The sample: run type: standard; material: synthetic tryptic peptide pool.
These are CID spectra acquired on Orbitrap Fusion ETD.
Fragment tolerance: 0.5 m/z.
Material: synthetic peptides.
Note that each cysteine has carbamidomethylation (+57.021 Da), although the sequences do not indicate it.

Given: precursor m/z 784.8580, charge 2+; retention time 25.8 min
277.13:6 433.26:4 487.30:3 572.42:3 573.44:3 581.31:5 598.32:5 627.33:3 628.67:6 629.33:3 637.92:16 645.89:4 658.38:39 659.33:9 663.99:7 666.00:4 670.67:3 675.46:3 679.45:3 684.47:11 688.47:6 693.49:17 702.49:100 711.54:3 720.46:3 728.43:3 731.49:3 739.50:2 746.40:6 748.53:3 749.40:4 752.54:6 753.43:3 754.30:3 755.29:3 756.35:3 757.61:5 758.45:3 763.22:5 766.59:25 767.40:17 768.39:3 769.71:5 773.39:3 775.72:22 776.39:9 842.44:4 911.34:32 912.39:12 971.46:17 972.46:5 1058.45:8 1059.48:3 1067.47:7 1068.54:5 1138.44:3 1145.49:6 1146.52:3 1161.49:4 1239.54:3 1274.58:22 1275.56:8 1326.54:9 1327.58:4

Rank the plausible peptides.
LESTARPSESSEEF
How sure: 99%

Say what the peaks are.
y5 = 598.32, y8 = 911.34, y9 = 1067.47, y10 = 1138.44, y11 = 1239.54, y12 = 1326.54, y13 2+ = 728.43, b6 = 658.38, b7 = 755.29, b8 = 842.44, b9 = 971.46, b10 = 1058.45, b11 = 1145.49, b12 = 1274.58, b12 2+ = 637.92, b13 2+ = 702.49, y2-H2O = 277.13, b13-H2O 2+ = 693.49, parent-H2O 2+ = 775.72, b6 M+1 = 659.33, y8 M+1 = 912.39, b9 M+1 = 972.46, b10 M+1 = 1059.48, y9 M+1 = 1068.54, b11 M+1 = 1146.52, b12 M+1 = 1275.56, y12 M+1 = 1327.58

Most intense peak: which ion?
m/z 702.49 is assigned as b13 2+, that is, the first 13 residues (LESTARPSESSEE), charge 2+.